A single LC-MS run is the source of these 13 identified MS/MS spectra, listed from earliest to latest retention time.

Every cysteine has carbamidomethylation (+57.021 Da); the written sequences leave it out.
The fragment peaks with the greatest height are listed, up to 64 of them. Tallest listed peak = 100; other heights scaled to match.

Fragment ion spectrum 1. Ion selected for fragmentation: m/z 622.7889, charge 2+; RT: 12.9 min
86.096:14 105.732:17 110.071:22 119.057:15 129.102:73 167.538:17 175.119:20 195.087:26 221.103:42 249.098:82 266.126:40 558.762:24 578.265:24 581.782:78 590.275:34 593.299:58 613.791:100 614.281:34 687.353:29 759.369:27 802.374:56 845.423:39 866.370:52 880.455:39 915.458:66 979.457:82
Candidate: QHLDEVM[Oxidation]SNR
Probability: 0.90
Fragment annotation:
86.096: immonium L/I
110.071: immonium H
175.119: y1
249.098: b2-NH3
266.126: b2
558.762: y9++
613.791: prec-H2O++
614.281: prec-NH3++
802.374: y7-CH4SO
866.370: y7
915.458: y8-CH4SO
979.457: y8

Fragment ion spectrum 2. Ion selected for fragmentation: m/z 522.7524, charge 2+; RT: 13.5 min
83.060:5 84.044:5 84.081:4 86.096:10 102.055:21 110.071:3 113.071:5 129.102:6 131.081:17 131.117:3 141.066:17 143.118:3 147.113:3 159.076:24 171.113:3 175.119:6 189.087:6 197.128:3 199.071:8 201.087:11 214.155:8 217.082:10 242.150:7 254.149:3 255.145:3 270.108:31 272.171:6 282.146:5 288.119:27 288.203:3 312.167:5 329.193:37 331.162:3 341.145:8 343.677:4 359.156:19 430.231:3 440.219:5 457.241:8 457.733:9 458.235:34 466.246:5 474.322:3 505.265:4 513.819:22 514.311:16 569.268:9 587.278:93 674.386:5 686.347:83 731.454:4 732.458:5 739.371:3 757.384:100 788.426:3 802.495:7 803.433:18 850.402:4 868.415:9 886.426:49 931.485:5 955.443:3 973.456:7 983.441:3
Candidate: ASEAVEEGPR
Probability: 0.99
Fragment annotation:
84.044: immonium E-H2O
102.055: immonium E
131.081: a2
141.066: b2-H2O
143.118: internal AV-CO
159.076: b2
171.113: internal AV
175.119: y1
189.087: internal SE-CO
199.071: internal SE-H2O
201.087: internal EA
217.082: internal SE
255.145: y2-NH3
270.108: b3-H2O
272.171: y2
288.119: b3
312.167: y3-NH3
329.193: y3
331.162: a4
341.145: b4-H2O
343.677: y6++
359.156: b4
440.219: b5-H2O
458.235: y4
686.347: y6
739.371: y7-H2O
757.384: y7
868.415: y8-H2O
886.426: y8
955.443: y9-H2O
973.456: y9

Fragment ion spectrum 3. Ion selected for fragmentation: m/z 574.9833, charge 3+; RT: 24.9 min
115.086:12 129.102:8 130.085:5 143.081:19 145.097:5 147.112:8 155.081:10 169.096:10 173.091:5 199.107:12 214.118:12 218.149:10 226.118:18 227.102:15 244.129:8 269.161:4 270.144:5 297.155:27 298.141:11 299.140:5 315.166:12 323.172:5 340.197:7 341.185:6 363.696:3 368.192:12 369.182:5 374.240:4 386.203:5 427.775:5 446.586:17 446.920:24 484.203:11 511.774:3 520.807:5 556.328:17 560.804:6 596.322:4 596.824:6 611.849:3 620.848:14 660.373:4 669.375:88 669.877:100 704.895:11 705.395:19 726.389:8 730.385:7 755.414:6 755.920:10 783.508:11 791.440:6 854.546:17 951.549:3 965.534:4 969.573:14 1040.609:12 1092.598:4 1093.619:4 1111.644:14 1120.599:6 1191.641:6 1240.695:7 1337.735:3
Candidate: AAATAPEAADAPKAAVVAK
Probability: 0.99
Fragment annotation:
115.086: a2
129.102: y1-H2O
130.085: y1-NH3
143.081: b2
145.097: internal AT-CO
147.112: y1
155.081: internal AT-H2O
169.096: internal AP
173.091: internal AT
199.107: internal PE-CO
214.118: b3
218.149: y2
226.118: internal AAT-H2O
227.102: internal PE
244.129: internal AAT
270.144: internal TAP
297.155: b4-H2O
298.141: internal APE
315.166: b4
368.192: b5-H2O
386.203: b5
427.775: y9++
484.203: internal PEAAD
520.807: y11++
556.328: y12++
611.849: y13-H2O++
620.848: y13++
660.373: y14-H2O++
669.375: y14++
669.877: y14++ iso1
704.895: y15++
705.395: y15++ iso1
755.414: y16++
755.920: y16++ iso1
783.508: y8
854.546: y9
951.549: y10-H2O
969.573: y10
1040.609: y11
1111.644: y12
1240.695: y13
1337.735: y14

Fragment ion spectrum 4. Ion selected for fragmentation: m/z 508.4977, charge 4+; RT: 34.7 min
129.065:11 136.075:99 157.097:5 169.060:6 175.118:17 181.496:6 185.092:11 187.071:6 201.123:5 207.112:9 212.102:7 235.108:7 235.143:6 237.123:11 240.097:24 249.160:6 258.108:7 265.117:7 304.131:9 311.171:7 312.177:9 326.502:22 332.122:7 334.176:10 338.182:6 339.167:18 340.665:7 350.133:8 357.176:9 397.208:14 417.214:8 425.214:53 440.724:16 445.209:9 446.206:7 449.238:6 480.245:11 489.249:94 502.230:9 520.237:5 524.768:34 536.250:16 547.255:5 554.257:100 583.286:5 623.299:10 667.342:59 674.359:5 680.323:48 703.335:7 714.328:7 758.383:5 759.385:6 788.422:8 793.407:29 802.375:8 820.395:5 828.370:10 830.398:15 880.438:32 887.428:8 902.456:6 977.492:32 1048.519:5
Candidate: EQVYAQTYAPSLGSSHHR
Probability: 0.99
Fragment annotation:
136.075: immonium Y
157.097: internal PS-CO
175.118: y1
185.092: internal PS
201.123: internal SL
207.112: internal YA-CO
235.108: internal YA
237.123: internal TY-CO
240.097: b2-H2O
258.108: b2
265.117: internal TY
312.177: y2
326.502: y9+++
334.176: internal VYA
339.167: b3-H2O
340.665: y6++
357.176: b3
397.208: y7++
440.724: y8++
449.238: y3
480.245: y9-H2O++
489.249: y9++
502.230: b4-H2O
520.237: b4
524.768: y10++
623.299: y5
680.323: y6
793.407: y7
802.375: b7-H2O
880.438: y8
887.428: y16++
977.492: y9
1048.519: y10

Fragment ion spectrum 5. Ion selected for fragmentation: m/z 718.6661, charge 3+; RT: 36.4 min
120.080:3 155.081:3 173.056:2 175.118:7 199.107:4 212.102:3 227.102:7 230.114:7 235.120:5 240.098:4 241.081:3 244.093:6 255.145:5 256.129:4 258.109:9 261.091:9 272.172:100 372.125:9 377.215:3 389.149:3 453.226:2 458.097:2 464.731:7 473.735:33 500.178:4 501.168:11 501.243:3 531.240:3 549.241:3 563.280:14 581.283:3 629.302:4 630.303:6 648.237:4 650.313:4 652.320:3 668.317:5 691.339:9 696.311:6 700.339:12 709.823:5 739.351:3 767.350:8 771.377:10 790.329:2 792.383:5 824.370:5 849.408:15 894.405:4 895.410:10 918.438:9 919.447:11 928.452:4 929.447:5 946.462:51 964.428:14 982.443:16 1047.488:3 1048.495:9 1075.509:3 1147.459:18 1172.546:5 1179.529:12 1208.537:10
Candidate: DGAAPHFAGASPEPGTQGETTR
Probability: 0.99
Fragment annotation:
120.080: immonium F
155.081: internal PG
173.056: b2
175.118: y1
199.107: internal PE-CO
212.102: internal TQ-H2O
227.102: internal PE
230.114: internal TQ
235.120: internal PH
244.093: b3
256.129: internal ASP
377.215: y3
453.226: internal APHF
464.731: y9-H2O++
473.735: y9++
549.241: b6
563.280: y5
581.283: internal PHFAGA
630.303: y12++
668.317: a7
691.339: y6
696.311: b7
739.351: a8
767.350: b8
792.383: y7
824.370: b9
849.408: y8
895.410: b10
928.452: y9-H2O
946.462: y9
964.428: b11-H2O
982.443: b11
1075.509: y10
1208.537: b13
Another precursor seems to contribute: QEMEFAAQGGDPR (2+, m/z 718.32): b2 258.109, y2 272.172, b3 389.149, y5 501.243, y6 629.302, y7 700.339, y8 771.377, y10 1047.488

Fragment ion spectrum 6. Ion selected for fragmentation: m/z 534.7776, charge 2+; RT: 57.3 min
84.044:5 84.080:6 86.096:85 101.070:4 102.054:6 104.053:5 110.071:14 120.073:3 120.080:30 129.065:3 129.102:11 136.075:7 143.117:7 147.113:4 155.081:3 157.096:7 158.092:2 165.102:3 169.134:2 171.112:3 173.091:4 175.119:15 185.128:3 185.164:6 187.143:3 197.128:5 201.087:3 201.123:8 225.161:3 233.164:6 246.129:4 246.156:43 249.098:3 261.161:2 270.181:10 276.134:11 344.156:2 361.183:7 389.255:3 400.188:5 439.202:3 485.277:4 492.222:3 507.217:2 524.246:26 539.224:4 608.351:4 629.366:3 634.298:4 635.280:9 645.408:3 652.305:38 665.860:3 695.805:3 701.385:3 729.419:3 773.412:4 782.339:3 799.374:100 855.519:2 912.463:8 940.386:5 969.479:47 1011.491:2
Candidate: VGIFQYDAR
Probability: 0.99
Fragment annotation:
84.044: immonium Q-NH3
86.096: immonium L/I
101.070: immonium Q
120.080: immonium F
129.102: a2
136.075: immonium Y
143.117: internal GI-CO
157.096: b2
158.092: y1-NH3
171.112: internal GI
175.119: y1
233.164: internal IF-CO
246.156: y2
261.161: internal IF
270.181: b3
276.134: internal FQ
344.156: y3-NH3
361.183: y3
400.188: y6++
507.217: y4-NH3
524.246: y4
634.298: y5-H2O
635.280: y5-NH3
652.305: y5
782.339: y6-NH3
799.374: y6
912.463: y7
969.479: y8

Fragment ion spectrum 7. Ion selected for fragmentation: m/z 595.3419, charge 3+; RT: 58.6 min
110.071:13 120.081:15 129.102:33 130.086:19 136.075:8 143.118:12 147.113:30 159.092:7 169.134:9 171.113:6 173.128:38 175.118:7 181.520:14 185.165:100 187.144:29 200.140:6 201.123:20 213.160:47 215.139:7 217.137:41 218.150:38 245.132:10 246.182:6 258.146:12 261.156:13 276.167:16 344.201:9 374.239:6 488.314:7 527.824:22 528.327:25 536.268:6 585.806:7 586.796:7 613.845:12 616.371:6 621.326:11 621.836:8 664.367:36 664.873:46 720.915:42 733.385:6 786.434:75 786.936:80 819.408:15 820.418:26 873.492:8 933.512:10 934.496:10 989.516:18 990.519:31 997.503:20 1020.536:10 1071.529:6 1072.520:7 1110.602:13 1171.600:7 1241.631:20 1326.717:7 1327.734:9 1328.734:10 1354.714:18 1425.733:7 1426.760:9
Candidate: VIMITGDQRPTAVAIAK
Probability: 0.90
Fragment annotation:
129.102: y1-H2O
130.086: y1-NH3
147.113: y1
185.165: a2
200.140: y2-H2O
201.123: y2-NH3
213.160: b2
218.150: y2
344.201: b3
527.824: y10++
528.327: y10++ iso1
613.845: y12++
664.367: y13++
664.873: y13++ iso1
720.915: y14++
786.434: y15++
786.936: y15++ iso1
997.503: b9-NH3
1327.734: y13
1328.734: y13 iso1

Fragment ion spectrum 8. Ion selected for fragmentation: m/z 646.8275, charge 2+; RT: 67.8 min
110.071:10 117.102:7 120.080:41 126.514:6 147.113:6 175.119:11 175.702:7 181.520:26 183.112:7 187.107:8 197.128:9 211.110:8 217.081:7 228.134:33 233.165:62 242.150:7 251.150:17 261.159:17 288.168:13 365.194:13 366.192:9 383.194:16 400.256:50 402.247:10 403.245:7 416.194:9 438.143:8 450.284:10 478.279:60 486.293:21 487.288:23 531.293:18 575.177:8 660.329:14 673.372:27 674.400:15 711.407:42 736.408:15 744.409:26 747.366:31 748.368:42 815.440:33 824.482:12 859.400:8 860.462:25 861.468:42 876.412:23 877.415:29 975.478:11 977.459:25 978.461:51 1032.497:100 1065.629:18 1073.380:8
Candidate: FLGCAAWSPGVK
Probability: 0.99
Fragment annotation:
120.080: immonium F
147.113: y1
233.165: a2
261.159: b2
400.256: y4
416.194: internal AAWS
487.288: y5
673.372: y6
744.409: y7
815.440: y8
975.478: y9
1032.497: y10
Another precursor seems to contribute: HLNIPVADVTESEELNR (3+, m/z 646.00): y1 175.119, b2 251.150, b3 365.194, y3 402.247, b4 478.279, y4 531.293, y5 660.329, b6 674.400, y6 747.366, b8 860.462, y7 876.412, y8 977.459

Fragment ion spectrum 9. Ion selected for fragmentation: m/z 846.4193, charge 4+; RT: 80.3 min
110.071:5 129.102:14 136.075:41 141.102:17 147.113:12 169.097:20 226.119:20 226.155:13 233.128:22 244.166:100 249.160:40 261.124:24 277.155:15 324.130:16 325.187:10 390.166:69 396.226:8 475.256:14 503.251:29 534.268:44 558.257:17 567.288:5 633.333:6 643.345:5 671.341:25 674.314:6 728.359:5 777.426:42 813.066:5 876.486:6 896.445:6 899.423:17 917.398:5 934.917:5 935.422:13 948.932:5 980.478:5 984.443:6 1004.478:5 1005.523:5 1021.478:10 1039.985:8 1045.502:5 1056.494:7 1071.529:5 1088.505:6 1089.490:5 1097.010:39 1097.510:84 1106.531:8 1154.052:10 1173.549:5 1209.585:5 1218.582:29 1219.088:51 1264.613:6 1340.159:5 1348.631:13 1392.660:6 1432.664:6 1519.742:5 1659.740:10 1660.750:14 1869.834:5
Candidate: YLPAPYEIPQVAYDQDKQEEEVPLHADPK
Probability: 0.90
Fragment annotation:
110.071: immonium H
129.102: y1-H2O
136.075: immonium Y
141.102: internal PA-CO
147.113: y1
169.097: internal PA
226.119: internal PQ
226.155: y2-H2O
233.128: internal PY-CO
244.166: y2
249.160: a2
261.124: internal PY
277.155: b2
324.130: internal HAD
325.187: internal PQV
390.166: internal PYE
396.226: internal PQVA
503.251: internal PYEI
534.268: internal PLHAD
558.257: internal PAPYE
567.288: y5
671.341: internal PAPYEI
674.314: internal PQVAYD
728.359: internal PYEIPQ
777.426: y7
876.486: y8
1005.523: y9
1056.494: y18++
1097.510: y19-NH3++
1209.585: y21-H2O++
1218.582: y21++
1219.088: y21++ iso1

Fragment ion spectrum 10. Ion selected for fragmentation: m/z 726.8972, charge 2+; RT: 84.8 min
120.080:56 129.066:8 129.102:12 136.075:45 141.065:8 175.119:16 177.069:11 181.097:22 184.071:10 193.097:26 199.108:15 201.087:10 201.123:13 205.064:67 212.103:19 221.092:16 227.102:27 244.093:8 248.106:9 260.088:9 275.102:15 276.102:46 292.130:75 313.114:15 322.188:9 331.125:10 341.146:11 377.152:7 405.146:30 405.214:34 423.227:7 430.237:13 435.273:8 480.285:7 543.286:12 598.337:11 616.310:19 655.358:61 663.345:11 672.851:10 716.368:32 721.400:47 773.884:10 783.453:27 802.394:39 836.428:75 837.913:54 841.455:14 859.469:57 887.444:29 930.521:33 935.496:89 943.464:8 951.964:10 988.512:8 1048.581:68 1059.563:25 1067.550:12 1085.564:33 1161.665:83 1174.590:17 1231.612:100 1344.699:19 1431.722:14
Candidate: YQLLVDGTVAAFR
Probability: 0.99
Fragment annotation:
120.080: immonium F
136.075: immonium Y
175.119: y1
275.102: b2-NH3
292.130: b2
322.188: y2
405.214: b3
721.400: y7
836.428: y8
935.496: y9
1048.581: y10
1161.665: y11
Another precursor seems to contribute: M[Oxidation]GAEVAGDSIGDEFKGYIFR (3+, m/z 726.68): b2 205.064, b3 276.102, b4 405.146, y3 435.273, y4 598.337, y5 655.358, y6 783.453, y7 930.521, y8 1059.563, y9 1174.590, y10 1231.612, y11 1344.699, y12 1431.722

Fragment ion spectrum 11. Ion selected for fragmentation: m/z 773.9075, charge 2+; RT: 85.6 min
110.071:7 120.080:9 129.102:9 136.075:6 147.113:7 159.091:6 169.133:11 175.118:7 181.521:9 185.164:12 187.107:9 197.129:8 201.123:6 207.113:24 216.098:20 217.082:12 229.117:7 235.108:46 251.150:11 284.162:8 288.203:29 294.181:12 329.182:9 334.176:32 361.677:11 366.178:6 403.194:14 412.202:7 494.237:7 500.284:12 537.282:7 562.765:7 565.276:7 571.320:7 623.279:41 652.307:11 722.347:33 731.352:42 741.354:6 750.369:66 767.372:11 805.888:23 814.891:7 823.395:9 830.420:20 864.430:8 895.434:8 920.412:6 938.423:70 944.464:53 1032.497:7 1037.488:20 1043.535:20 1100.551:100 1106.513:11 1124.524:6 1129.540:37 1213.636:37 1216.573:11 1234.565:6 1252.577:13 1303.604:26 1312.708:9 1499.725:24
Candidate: SFVIGVNVCAPDLR
Probability: 0.99
Fragment annotation:
120.080: immonium F
175.118: y1
207.113: a2
235.108: b2
288.203: y2
334.176: b3
500.284: y4
571.320: y5
731.352: y6
830.420: y7
944.464: y8
1043.535: y9
1100.551: y10
1213.636: y11
1312.708: y12
Another precursor seems to contribute: HLDQEVTDVSQLVEPVSSPHQTEGWFK (4+, m/z 773.87): y1 147.113, b2 251.150, y2 294.181, b3 366.178, b4 494.237, y4 537.282, b5 623.279, b6 722.347, y6 767.372, b7 823.395, y7 895.434, b8 938.423, y8 1032.497, b9 1037.488, b10 1124.524, y9 1129.540, y10 1216.573, b11 1252.577, y11 1303.604, y13 1499.725

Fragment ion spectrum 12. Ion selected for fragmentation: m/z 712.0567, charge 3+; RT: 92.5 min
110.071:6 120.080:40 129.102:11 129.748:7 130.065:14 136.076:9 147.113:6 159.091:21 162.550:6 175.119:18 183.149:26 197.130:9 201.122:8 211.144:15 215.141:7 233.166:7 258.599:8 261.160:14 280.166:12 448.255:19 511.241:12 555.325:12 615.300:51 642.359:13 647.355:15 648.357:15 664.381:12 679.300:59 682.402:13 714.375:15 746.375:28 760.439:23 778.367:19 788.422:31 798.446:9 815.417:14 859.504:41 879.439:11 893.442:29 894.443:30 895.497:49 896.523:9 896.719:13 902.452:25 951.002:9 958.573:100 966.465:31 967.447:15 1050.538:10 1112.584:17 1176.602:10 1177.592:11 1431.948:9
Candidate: LEGPHLIVVPLSTVGNWM[Oxidation]R
Probability: 0.90
Fragment annotation:
110.071: immonium H
159.091: immonium W
175.119: y1
215.141: a2
615.300: y5-CH4SO
647.355: b6
679.300: y5
714.375: y6-CH4SO
760.439: b7
778.367: y6
815.417: y7-CH4SO
859.504: b8
902.452: y8-CH4SO
958.573: b9
966.465: y8
1112.584: y10-CH4SO
1176.602: y10

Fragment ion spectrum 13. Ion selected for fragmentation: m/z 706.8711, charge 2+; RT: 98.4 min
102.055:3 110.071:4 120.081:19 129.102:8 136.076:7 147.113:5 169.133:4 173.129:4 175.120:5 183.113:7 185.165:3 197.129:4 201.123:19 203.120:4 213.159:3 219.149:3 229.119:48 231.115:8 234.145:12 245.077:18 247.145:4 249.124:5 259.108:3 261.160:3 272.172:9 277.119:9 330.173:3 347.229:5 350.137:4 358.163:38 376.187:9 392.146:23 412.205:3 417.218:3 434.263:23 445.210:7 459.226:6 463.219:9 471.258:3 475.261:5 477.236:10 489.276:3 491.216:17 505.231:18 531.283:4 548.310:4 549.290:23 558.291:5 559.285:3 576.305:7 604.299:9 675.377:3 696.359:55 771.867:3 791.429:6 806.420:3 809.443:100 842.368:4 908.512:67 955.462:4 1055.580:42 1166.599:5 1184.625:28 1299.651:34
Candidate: IDEFVIFDSLSK
Probability: 0.99
Fragment annotation:
102.055: immonium E
120.081: immonium F
129.102: y1-H2O
147.113: y1
185.165: internal VI-CO
201.123: a2
213.159: internal VI
219.149: internal FV-CO
229.119: b2
234.145: y2
245.077: internal DE
247.145: internal FV
249.124: internal EF-CO
259.108: internal EF-H2O
261.160: internal IF
277.119: internal EF
347.229: y3
350.137: internal FDS
358.163: b3
376.187: internal EFV
392.146: internal DEF
434.263: y4
463.219: internal IFDS
477.236: a4
489.276: internal EFVI
491.216: internal DEFV
505.231: b4
531.283: y5-H2O
549.290: y5
576.305: a5
604.299: b5
696.359: y6
791.429: y7-H2O
809.443: y7
908.512: y8
1055.580: y9
1184.625: y10
1299.651: y11

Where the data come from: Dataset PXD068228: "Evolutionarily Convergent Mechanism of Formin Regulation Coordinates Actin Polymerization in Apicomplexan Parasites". Sample origin: Toxoplasma gondii ME49. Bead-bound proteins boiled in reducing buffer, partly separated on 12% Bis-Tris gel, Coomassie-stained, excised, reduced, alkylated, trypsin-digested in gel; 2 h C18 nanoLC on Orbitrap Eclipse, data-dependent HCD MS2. The digesting enzyme was trypsin. The spectra were recorded on Orbitrap Eclipse.